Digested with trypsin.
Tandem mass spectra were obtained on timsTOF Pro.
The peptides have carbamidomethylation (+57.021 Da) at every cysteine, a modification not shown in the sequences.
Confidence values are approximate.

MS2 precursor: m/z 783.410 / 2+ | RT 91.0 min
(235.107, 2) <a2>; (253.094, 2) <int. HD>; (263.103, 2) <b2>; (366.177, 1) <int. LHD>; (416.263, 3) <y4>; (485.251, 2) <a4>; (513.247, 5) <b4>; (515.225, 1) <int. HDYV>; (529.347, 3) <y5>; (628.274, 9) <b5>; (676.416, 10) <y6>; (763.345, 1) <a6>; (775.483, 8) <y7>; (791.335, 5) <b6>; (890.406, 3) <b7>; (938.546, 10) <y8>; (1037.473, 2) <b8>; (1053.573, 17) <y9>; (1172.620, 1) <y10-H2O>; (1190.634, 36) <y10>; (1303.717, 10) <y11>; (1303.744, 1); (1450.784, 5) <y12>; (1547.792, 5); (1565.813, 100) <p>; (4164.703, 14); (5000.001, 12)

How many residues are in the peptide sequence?
13 residues long.

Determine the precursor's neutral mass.
The calculation (m/z − 1.00728) × 2 returns 1564.805 Da.

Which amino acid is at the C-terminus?
Arginine (R)

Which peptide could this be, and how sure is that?
  DFLHDYVFLAIGR, probability 99%

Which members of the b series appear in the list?
b2, b4, b5, b6, b7 and b8.